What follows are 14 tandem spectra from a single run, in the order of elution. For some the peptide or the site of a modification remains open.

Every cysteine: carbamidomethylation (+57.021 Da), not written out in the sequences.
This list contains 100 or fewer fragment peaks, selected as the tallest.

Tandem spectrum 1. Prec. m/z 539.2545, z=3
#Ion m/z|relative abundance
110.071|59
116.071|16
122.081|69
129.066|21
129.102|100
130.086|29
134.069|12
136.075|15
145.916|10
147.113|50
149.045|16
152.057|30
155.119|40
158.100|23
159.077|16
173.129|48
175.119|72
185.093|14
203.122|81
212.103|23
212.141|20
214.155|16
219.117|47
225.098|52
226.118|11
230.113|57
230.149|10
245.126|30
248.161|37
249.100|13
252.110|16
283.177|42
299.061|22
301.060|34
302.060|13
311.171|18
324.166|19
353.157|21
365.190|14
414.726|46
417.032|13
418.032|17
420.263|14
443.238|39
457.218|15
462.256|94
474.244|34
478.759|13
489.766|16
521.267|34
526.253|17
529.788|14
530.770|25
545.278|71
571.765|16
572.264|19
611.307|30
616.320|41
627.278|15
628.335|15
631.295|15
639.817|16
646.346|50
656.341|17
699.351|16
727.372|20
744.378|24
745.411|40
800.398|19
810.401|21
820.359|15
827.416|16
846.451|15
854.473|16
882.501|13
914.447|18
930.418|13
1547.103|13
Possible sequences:
- M(ox)VVQHNM(ox)QAANANR (prob. 99%)
Mass error: +3.8 ppm | Explained intensity: 21% | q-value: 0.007 | Observed mass: 1614.742 Da | Order not fixed by the main ion series: M1-Q4, N6-M7, N11-N13
Explained peaks:
175.119 y1
545.278 y5
616.320 y6
744.378 y7
474.244 b4
611.307 b5
571.765 b10^2+
827.416 y8-CH4SO
627.278 y11-NH3^2+
457.218 b4-NH3
219.117 a2
110.071 Imm-H
572.264 b10^2+ isotope

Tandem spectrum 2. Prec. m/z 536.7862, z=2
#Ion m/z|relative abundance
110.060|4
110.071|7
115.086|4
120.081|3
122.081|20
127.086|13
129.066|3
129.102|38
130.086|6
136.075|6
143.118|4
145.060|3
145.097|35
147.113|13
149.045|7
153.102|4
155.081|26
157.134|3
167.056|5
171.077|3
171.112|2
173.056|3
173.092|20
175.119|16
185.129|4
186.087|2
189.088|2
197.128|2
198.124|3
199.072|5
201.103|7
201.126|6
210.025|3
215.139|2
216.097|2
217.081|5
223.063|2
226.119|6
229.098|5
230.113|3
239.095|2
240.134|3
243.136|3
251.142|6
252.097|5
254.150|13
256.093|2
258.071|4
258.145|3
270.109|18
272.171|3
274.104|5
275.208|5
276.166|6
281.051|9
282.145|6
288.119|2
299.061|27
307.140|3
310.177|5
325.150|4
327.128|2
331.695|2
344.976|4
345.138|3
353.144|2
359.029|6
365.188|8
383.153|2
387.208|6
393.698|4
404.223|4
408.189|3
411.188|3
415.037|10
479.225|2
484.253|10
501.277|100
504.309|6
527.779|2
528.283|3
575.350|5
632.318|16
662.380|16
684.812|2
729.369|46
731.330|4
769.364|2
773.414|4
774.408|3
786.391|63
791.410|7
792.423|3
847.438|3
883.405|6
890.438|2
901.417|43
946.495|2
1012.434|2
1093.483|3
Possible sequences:
- (pyro)-QGIESATQKK (prob. 90%)
Mass error: +1.7 ppm | Explained intensity: 15% | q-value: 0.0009 | Observed mass: 1071.558 Da | Order not fixed by the main ion series: Q1-I3, T7-Q8
Explained peaks:
147.113 y1
275.208 y2
504.309 y4
575.350 y5
662.380 y6
331.695 y6^2+
282.145 b3
411.188 b4
129.102 y1-H2O
130.086 y1-NH3
773.414 y7-H2O
387.208 y7-H2O^2+
254.150 a3
527.779 parent-H2O^2+
Probably mixed in: ATDGPMPQTR (2+, m/z 537.26): b2 173.092, y1 175.119, y2 276.166, b3 288.119, b4 345.138, y3 404.223, y4 501.277, y5 632.318, y6 729.369, y7 786.391, y8 901.417

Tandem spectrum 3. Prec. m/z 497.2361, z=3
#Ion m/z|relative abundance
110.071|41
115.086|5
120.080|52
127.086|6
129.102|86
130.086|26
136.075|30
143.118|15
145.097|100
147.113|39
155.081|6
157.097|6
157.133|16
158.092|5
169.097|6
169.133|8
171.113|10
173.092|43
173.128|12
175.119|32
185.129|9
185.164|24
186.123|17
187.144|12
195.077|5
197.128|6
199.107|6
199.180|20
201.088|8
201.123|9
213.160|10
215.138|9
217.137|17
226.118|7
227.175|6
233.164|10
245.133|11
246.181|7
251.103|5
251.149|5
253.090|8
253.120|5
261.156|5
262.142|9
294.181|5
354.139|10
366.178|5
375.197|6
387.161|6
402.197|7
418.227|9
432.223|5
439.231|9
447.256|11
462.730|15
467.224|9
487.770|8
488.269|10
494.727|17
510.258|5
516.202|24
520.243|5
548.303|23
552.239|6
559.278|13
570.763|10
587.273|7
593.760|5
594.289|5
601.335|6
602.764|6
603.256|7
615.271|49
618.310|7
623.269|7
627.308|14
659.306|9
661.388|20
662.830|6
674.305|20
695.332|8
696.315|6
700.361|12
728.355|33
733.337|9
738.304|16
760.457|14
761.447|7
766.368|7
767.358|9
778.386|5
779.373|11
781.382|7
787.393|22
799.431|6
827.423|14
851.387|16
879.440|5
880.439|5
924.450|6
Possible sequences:
- TALTDHLDTM(ox)AER (prob. 99%)
Mass error: -0.9 ppm | Explained intensity: 32% | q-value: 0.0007 | Observed mass: 1488.686 Da | Order not fixed by the main ion series: T1-A2, D8-M10, A11-E12
Explained peaks:
175.119 y1
375.197 y3
738.304 y6
851.387 y7
494.727 y8^2+
552.239 y9^2+
602.764 y10^2+
659.306 y11^2+
173.092 b2
158.092 y1-NH3
559.278 y5-CH4SO
674.305 y6-CH4SO
787.393 y7-CH4SO
924.450 y8-CH4SO
462.730 y8-CH4SO^2+
520.243 y9-CH4SO^2+
570.763 y10-CH4SO^2+
593.760 y10-H2O^2+
627.308 y11-CH4SO^2+
155.081 b2-H2O
145.097 a2
354.139 internal-TDH
366.178 internal-DHL
467.224 internal-LTDH
110.071 Imm-H
Probably mixed in: RDDEVIVLTGKDK (3+, m/z 496.61): y1 147.113, b3 387.161, y4 447.256, b4 516.202, y5 548.303, b5 615.271, y6 661.388, b6 728.355, y7 760.457, b7 827.423

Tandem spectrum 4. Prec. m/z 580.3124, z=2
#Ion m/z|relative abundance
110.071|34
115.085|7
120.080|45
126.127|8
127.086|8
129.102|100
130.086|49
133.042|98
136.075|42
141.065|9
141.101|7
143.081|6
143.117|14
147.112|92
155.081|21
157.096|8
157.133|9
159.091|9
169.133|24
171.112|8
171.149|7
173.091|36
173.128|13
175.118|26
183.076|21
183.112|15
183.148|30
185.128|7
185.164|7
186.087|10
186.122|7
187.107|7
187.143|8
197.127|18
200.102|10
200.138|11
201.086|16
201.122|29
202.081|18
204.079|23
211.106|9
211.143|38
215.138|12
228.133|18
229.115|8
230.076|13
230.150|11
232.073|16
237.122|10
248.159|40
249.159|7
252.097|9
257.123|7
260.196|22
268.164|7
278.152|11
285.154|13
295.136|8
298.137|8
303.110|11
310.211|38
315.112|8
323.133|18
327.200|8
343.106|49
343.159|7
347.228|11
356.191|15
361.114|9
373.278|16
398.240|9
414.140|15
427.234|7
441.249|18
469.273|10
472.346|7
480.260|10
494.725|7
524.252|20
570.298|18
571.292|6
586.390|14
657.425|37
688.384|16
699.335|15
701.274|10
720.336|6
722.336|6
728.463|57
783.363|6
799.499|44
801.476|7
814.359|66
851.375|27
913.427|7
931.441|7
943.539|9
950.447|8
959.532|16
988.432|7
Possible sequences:
- EACAAANVLLK (prob. 99%)
Mass error: +3.1 ppm | Explained intensity: 41% | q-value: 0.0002 | Observed mass: 1158.610 Da | Order not fixed by the main ion series: E1-A2
Explained peaks:
147.112 y1
260.196 y2
373.278 y3
472.346 y4
586.390 y5
657.425 y6
728.463 y7
799.499 y8
959.532 y9
201.086 b2
361.114 b3
129.102 y1-H2O
130.086 y1-NH3
183.076 b2-H2O
343.106 b3-H2O
414.140 b4-H2O
173.091 a2
257.123 internal-AAN
285.154 internal-ANV
303.110 internal-ACA
327.200 internal-NVL
356.191 internal-AANV
398.240 internal-ANVL
133.042 Imm-C(cam)
Probably mixed in: LNDIEYHESIDEMK (3+, m/z 579.27): b2 228.133, y2 278.152, b3 343.159, y6 722.336, y7 851.375, y8 988.432

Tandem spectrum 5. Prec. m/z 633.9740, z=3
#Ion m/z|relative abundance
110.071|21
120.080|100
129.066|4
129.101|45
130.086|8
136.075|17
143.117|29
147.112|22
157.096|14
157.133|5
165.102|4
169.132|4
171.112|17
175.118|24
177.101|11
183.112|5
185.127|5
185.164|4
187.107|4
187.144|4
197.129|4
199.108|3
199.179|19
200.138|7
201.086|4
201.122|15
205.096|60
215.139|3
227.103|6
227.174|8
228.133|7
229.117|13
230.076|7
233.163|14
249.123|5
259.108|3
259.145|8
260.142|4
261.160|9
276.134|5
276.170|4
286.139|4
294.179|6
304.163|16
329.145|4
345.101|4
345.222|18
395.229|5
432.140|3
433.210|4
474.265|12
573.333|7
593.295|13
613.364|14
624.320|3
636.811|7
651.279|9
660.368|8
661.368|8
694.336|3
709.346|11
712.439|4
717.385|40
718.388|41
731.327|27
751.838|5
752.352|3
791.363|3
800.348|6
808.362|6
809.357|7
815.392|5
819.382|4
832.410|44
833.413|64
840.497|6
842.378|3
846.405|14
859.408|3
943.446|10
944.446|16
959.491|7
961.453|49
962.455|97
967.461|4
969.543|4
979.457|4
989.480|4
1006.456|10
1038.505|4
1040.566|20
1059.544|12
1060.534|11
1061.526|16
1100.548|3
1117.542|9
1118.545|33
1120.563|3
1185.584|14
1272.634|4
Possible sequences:
- LGINDDSPELHAQDTFK (prob. 99%)
Mass error: -0.4 ppm | Explained intensity: 25% | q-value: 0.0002 | Observed mass: 1898.900 Da | Order not fixed by the main ion series: L1-G2, I3-N4, P8-E9, A12-D14
Explained peaks:
147.112 y1
294.179 y2
395.229 y3
709.346 y6
846.405 y7
959.491 y8
1185.584 y10
593.295 y10^2+
636.811 y11^2+
751.838 y13^2+
171.112 b2
129.101 y1-H2O
130.086 y1-NH3
276.170 y2-H2O
800.348 y14-NH3^2+
143.117 a2
345.101 internal-NDD
110.071 Imm-H
120.080 Imm-F
Probably mixed in: FGVEDGSVEGLR (2+, m/z 632.81): y1 175.118, b2 205.096, b3 304.163, y3 345.222, y4 474.265, y5 573.333, y6 660.368, y7 717.385, y8 832.410, y9 961.453, y11 1117.542

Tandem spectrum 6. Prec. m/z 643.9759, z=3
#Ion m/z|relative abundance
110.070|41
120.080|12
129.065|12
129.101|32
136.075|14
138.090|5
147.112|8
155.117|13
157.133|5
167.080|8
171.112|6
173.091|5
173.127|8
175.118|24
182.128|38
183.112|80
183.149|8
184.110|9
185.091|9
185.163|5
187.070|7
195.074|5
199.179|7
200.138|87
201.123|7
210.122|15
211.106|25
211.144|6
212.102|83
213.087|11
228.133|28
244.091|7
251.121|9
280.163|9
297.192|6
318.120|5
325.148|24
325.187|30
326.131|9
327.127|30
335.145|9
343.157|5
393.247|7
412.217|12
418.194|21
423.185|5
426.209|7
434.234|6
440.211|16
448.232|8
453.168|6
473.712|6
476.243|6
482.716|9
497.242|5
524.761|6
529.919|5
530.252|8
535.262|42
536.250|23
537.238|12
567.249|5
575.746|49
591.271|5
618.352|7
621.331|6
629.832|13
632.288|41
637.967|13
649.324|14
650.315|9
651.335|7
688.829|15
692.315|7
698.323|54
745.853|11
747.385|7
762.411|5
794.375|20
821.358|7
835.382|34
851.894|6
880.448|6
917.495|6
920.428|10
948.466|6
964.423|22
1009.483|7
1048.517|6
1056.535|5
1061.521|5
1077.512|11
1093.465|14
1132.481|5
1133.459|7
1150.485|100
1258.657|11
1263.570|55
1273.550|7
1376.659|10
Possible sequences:
- QVDPNIIGEEHYSICR (prob. 99%)
Mass error: +0.4 ppm | Explained intensity: 74% | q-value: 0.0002 | Observed mass: 1928.906 Da | Order not fixed by the main ion series: Q1-V2
Explained peaks:
175.118 y1
335.145 y2
448.232 y3
535.262 y4
698.323 y5
835.382 y6
418.194 y6^2+
964.423 y7
482.716 y7^2+
1093.465 y8
1150.485 y9
575.746 y9^2+
1263.570 y10
632.288 y10^2+
1376.659 y11
688.829 y11^2+
745.853 y12^2+
794.375 y13^2+
529.919 y13^3+
851.894 y14^2+
228.133 b2
343.157 b3
440.211 b4
318.120 y2-NH3
473.712 y7-H2O^2+
1132.481 y9-H2O
1133.459 y9-NH3
210.122 b2-H2O
211.106 b2-NH3
325.148 b3-H2O
326.131 b3-NH3
423.185 b4-NH3
649.324 b6-H2O
650.315 b6-NH3
762.411 b7-H2O
948.466 b9-H2O
1077.512 b10-H2O
200.138 a2
412.217 a4
637.967 parent-H2O^3+
171.112 internal-IG
173.127 internal-SI-CO
183.112 internal-SI-H2O
185.091 internal-DP-CO
187.070 internal-GE
201.123 internal-SI
212.102 internal-PN
213.087 internal-DP
325.187 internal-PNI
327.127 internal-DPN
453.168 internal-GEEH
110.070 Imm-H
136.075 Imm-Y
530.252 y13^3+ isotope

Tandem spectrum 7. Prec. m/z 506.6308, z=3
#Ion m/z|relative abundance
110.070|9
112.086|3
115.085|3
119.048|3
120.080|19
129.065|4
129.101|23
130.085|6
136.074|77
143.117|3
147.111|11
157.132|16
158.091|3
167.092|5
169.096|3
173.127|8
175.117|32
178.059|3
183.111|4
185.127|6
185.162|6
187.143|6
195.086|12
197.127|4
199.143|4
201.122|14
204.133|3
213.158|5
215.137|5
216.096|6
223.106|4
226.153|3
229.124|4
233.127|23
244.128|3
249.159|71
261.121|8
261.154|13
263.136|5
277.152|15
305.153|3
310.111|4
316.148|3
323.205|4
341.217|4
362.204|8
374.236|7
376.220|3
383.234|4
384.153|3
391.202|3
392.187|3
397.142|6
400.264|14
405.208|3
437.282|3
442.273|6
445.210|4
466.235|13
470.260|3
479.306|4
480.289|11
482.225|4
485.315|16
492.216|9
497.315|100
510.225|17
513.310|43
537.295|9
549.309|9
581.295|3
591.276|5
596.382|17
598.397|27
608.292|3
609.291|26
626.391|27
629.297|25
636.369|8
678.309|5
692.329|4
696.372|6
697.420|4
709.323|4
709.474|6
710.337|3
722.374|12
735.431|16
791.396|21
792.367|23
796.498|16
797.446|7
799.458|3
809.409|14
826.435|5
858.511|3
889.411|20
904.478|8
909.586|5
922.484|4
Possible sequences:
- GHDSIVLSLVPPKR (prob. 99%)
Mass error: -1.3 ppm | Explained intensity: 41% | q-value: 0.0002 | Observed mass: 1516.871 Da | Order not fixed by the main ion series: G1-H2, P12-K13
Explained peaks:
175.117 y1
400.264 y3
497.315 y4
249.159 y4^2+
596.382 y5
709.474 y6
796.498 y7
909.586 y8
195.086 b2
310.111 b3
397.142 b4
510.225 b5
609.291 b6
305.153 b6^2+
722.374 b7
809.409 b8
405.208 b8^2+
922.484 b9
158.091 y1-NH3
383.234 y3-NH3
479.306 y4-H2O
480.289 y4-NH3
492.216 b5-H2O
591.276 b6-H2O
791.396 b8-H2O
904.478 b9-H2O
167.092 a2
581.295 a6
316.148 internal-DSI
323.205 internal-PPK
110.070 Imm-H
112.086 Imm-R-NH3
Probably mixed in: RITAAIPYYGYAR (3+, m/z 505.61): b4 442.273, y4 466.235, b5 513.310, b6 626.391, y5 629.297, y7 889.411

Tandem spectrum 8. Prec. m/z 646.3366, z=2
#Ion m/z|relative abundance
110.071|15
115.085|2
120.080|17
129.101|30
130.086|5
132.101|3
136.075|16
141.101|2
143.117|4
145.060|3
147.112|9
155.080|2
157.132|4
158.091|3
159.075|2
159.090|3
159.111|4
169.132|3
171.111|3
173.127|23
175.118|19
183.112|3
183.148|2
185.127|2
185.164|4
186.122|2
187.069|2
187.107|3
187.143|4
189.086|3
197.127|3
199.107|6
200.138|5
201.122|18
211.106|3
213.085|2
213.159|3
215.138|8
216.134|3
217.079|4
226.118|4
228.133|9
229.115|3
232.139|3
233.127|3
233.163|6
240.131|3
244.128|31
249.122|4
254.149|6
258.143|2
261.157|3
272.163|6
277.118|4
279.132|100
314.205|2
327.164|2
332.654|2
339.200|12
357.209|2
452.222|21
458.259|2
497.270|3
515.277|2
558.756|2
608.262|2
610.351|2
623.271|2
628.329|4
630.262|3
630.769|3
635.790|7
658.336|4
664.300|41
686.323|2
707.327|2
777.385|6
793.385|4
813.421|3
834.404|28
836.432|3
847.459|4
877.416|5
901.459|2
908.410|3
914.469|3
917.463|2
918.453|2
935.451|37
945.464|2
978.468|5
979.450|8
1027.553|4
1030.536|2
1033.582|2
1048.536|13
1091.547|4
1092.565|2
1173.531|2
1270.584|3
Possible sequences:
- SGVLTGLPDGYGR (prob. 99%)
Mass error: +1.4 ppm | Explained intensity: 36% | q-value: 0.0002 | Observed mass: 1290.659 Da | Order not fixed by the main ion series: S1-G2, P8-D9, G10-Y11
Explained peaks:
175.118 y1
232.139 y2
452.222 y4
664.300 y6
332.654 y6^2+
777.385 y7
834.404 y8
935.451 y9
1048.536 y10
145.060 b2
244.128 b3
357.209 b4
458.259 b5
515.277 b6
158.091 y1-NH3
226.118 b3-H2O
339.200 b4-H2O
497.270 b6-H2O
610.351 b7-H2O
216.134 a3
314.205 internal-VLT
136.075 Imm-Y

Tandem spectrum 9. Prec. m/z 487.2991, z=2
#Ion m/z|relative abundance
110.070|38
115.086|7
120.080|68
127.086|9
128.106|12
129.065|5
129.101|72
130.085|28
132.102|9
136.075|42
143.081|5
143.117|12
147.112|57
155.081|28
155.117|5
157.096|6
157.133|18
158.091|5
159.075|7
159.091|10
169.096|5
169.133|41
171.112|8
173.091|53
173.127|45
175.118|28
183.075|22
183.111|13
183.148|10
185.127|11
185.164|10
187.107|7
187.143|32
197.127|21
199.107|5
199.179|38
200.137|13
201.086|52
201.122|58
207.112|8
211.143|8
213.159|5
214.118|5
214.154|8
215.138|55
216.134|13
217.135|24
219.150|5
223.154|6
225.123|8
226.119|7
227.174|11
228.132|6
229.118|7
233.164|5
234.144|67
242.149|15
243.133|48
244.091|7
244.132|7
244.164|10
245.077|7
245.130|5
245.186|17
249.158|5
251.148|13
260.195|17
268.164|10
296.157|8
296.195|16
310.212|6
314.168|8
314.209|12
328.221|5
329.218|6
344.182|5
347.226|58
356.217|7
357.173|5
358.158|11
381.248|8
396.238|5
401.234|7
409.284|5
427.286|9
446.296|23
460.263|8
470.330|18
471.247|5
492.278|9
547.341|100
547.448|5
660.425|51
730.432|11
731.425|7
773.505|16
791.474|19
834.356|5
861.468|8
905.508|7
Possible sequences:
- EALITVLSK (prob. 99%)
Mass error: -1.9 ppm | Explained intensity: 40% | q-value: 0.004 | Observed mass: 972.584 Da | Order not fixed by the main ion series: E1-A2
Explained peaks:
147.112 y1
234.144 y2
347.226 y3
446.296 y4
547.341 y5
660.425 y6
773.505 y7
201.086 b2
314.168 b3
129.101 y1-H2O
130.085 y1-NH3
216.134 y2-H2O
329.218 y3-H2O
215.138 y4-NH3^2+
183.075 b2-H2O
296.157 b3-H2O
173.091 a2
310.212 internal-LIT-H2O
328.221 internal-LIT
401.234 internal-TVLS
427.286 internal-LITV

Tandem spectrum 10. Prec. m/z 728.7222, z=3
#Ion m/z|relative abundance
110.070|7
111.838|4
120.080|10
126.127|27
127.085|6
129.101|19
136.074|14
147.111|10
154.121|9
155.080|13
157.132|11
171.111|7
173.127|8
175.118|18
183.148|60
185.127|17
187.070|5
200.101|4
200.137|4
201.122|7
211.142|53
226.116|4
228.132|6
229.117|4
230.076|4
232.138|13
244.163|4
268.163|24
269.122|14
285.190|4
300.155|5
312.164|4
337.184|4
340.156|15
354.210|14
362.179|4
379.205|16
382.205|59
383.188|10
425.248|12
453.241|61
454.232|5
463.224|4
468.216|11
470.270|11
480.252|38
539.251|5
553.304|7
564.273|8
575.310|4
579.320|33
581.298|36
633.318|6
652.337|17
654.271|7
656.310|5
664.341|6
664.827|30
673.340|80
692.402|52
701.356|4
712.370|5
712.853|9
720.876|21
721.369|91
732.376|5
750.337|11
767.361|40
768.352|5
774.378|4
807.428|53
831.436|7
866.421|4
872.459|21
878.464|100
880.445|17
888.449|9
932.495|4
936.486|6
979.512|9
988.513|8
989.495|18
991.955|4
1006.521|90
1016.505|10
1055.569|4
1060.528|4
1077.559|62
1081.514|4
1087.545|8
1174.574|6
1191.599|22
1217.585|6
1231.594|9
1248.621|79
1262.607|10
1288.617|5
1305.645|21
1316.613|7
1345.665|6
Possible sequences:
- IAEPLLGEVGSDATVVNEDKK (prob. 90%)
Mass error: +5.8 ppm | Explained intensity: 11% | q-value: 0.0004 | Observed mass: 2183.145 Da | Order not fixed by the main ion series: I1-A2, E3-L6, G7-V9, G10-A13, N17-K20
Explained peaks:
147.111 y1
633.318 y5
732.376 y6
831.436 y7
932.495 y8
1262.607 y12
774.378 y15^2+
185.127 b2
129.101 y1-H2O
878.464 y17-H2O^2+
157.132 a2

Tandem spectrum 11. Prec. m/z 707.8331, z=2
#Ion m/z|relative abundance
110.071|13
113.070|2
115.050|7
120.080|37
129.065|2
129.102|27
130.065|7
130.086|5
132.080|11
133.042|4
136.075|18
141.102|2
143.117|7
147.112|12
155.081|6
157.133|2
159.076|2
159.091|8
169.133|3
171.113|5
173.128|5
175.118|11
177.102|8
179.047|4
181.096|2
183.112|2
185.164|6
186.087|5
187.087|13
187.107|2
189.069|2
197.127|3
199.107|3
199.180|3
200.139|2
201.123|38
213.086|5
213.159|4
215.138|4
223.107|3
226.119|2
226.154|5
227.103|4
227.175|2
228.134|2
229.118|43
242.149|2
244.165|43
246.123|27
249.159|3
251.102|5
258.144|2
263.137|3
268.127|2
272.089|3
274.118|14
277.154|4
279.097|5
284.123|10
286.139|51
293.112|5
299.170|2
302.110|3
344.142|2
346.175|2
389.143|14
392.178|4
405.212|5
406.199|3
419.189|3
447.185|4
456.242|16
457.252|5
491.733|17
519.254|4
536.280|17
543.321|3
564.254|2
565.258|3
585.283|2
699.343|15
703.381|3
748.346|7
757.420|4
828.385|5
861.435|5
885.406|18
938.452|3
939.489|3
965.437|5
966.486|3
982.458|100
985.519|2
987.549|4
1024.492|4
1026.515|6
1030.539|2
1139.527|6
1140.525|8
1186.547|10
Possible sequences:
- DLGFPGEYPYTR (prob. 99%)
Mass error: -3.4 ppm | Explained intensity: 50% | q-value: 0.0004 | Observed mass: 1413.652 Da | Order not fixed by the main ion series: D1-L2, P9-T11
Explained peaks:
175.118 y1
536.280 y4
699.343 y5
828.385 y6
885.406 y7
982.458 y8
491.733 y8^2+
1186.547 y10
229.118 b2
286.139 b3
519.254 y4-NH3
965.437 y8-NH3
268.127 b3-H2O
201.123 a2
258.144 a3
143.117 internal-LG-CO
155.081 internal-PG
171.113 internal-LG
284.123 internal-PGE
293.112 internal-EY
447.185 internal-PGEY
120.080 Imm-F
136.075 Imm-Y
Probably mixed in: SWDYLYEPDPK (2+, m/z 706.82): y1 147.112, y2 244.165, b2 274.118, b3 389.143, y4 456.242, y5 585.283, y6 748.346, y7 861.435, y8 1024.492, y9 1139.527

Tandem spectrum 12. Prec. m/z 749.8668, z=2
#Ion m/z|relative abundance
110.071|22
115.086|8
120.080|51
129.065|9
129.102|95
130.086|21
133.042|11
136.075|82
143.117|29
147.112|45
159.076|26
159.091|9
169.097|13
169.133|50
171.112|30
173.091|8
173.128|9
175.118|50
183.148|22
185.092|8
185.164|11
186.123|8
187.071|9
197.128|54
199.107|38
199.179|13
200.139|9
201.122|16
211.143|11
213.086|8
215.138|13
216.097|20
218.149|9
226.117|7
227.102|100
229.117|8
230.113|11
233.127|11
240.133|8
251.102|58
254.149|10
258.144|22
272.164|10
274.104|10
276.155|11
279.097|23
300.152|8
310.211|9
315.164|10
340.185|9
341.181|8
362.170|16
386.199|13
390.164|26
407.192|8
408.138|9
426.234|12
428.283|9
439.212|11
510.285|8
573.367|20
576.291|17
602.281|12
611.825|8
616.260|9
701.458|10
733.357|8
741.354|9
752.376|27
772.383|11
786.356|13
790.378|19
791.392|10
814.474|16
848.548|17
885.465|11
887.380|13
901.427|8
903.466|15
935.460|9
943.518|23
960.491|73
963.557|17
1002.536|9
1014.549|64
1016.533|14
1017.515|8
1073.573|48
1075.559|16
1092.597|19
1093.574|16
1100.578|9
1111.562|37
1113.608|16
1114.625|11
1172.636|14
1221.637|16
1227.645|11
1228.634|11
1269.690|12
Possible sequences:
- TGDPIKFAFDMEK (prob. 95%)
Mass error: +1.1 ppm | Explained intensity: 23% | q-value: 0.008 | Observed mass: 1497.719 Da | Order not fixed by the main ion series: T1-G2, P4-K6, F7-D10
Explained peaks:
147.112 y1
276.155 y2
407.192 y3
887.380 y7
159.076 b2
274.104 b3
129.102 y1-H2O
130.086 y1-NH3
258.144 y2-H2O
390.164 y3-NH3
1111.562 y9-NH3
960.491 b9-NH3
741.354 parent-NH3^2+
120.080 Imm-F
Probably mixed in: AVTNVAELNALVER (2+, m/z 749.91): b2 171.112, y1 175.118, b4 386.199, y7 814.474, y8 943.518, y9 1014.549

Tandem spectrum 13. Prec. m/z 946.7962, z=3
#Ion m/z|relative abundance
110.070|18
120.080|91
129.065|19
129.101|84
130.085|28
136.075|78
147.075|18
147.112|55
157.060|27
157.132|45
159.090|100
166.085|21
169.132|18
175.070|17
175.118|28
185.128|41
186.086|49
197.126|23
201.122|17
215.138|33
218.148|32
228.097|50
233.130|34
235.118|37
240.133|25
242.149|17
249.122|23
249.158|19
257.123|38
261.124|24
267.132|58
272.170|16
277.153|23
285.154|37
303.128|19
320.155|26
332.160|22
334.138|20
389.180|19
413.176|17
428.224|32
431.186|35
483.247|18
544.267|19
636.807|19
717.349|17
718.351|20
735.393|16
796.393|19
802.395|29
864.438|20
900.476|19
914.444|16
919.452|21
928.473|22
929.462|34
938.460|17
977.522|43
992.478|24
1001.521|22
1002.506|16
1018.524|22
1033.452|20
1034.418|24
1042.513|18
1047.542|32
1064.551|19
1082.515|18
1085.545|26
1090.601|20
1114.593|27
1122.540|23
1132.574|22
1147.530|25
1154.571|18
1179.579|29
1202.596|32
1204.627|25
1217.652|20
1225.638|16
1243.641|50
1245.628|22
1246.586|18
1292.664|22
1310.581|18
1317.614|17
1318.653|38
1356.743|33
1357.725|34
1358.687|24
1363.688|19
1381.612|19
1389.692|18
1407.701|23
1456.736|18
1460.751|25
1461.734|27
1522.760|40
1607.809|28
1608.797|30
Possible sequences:
- ADFTPHSVFSASNNAIDYLRGDELAK (prob. 90%)
Mass error: +1.7 ppm | Explained intensity: 24% | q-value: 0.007 | Observed mass: 2837.367 Da | Order not fixed by the main ion series: A1-F3, P5-H6, S7-V8, F9-S12, Y18-L24
Explained peaks:
147.112 y1
218.148 y2
1064.551 y9
1179.579 y10
1292.664 y11
1363.688 y12
796.393 y14^2+
992.478 y18^2+
1085.545 y20^2+
1202.596 y22^2+
334.138 b3
129.101 y1-H2O
130.085 y1-NH3
201.122 y2-NH3
1047.542 y9-NH3
1460.751 y13-NH3
110.070 Imm-H
120.080 Imm-F
136.075 Imm-Y

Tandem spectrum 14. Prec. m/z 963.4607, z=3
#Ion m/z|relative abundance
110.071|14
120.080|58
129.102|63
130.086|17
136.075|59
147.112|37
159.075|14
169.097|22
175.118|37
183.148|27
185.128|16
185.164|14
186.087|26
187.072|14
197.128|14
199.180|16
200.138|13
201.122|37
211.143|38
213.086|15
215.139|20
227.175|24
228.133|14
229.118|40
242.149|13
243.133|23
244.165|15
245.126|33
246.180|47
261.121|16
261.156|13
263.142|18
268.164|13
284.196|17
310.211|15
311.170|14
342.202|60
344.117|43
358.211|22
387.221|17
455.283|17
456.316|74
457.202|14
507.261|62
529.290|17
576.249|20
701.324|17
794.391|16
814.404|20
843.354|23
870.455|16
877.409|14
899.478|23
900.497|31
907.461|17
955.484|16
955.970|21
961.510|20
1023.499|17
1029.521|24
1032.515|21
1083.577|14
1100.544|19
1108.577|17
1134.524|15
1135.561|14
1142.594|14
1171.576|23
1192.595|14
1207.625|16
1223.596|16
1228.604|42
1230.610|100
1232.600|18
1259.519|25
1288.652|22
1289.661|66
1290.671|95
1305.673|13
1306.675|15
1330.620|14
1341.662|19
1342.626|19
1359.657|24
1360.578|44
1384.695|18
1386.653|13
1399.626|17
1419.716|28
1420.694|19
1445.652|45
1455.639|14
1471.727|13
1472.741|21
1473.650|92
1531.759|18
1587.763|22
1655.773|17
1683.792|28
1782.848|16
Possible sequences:
- ASTNAEDGVSSVQTAEGALTEVHSMLQR (prob. 60%)
Observed mass: 2887.360 Da
Explained peaks:
175.118 y1
870.455 y7
1100.544 y9
159.075 b2
529.290 y4-H2O
110.071 Imm-H

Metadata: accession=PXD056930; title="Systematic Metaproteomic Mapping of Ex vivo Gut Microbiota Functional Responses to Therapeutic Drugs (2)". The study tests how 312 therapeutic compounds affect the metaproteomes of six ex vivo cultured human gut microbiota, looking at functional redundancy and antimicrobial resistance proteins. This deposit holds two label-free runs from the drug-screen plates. Experimental condition: organism: human gut metagenome; material: feces (ex vivo cultured gut microbiota). Protease for the digest: trypsin. Data were collected with HCD fragmentation on Orbitrap Exploris 480.